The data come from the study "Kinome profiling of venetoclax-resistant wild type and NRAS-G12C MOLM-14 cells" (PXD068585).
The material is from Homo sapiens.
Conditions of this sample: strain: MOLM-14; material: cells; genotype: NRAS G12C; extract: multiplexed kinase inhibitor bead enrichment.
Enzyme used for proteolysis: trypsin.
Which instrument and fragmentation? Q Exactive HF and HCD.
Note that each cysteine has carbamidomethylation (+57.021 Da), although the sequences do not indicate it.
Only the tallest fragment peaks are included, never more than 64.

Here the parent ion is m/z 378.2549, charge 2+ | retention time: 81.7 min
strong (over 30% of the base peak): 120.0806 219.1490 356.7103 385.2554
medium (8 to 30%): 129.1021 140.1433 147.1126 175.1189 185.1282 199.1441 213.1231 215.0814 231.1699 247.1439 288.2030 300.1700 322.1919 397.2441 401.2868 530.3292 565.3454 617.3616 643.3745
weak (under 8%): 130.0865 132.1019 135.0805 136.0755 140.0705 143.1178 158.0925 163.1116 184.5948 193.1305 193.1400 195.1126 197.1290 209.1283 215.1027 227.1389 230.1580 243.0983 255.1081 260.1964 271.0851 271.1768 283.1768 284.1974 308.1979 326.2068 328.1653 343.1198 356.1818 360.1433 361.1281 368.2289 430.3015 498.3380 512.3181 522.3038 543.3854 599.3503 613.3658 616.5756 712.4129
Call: (+26)-VSIAVIK
Match confidence: about even, 40%
Identified fragments: 147.11 = y1+ | 397.24 = b4+ | 185.13 = a2+ | 129.10 = y1-H2O+ | 213.12 = b2+ | 130.09 = y1-NH3+ | 260.20 = y2+ | 326.21 = b3+ | 195.11 = b2-H2O+ | 430.30 = y4+ | 543.39 = y5+ | 308.20 = b3-H2O+